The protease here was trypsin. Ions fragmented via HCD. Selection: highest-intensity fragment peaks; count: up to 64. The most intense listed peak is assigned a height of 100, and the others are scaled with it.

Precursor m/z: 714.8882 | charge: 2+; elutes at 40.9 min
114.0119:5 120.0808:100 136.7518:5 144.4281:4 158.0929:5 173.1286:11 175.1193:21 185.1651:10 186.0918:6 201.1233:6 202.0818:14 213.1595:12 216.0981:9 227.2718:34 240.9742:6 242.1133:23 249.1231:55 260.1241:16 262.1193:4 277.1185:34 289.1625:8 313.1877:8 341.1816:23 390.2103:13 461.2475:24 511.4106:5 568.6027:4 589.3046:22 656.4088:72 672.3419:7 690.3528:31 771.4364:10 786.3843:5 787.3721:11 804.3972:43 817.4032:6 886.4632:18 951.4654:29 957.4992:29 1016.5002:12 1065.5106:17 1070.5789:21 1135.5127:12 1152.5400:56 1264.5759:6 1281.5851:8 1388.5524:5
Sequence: SATVLADDPALTVR
Estimated probability: 99%
Modifications: none | Elemental formula: C61H105N17O22 | Cleavages seen: 7 of 13 | Neutral mass: 1427.762 Da | Cleavage: one end was not made by the enzyme
Annotated peaks: y6 656.4088, y9 957.4992, b3-H2O 242.1133, b4-H2O 341.1816, y10 1070.5789, y1 175.1193, y8 886.4632, b3 260.1241, y7 771.4364, y1-NH3 158.0929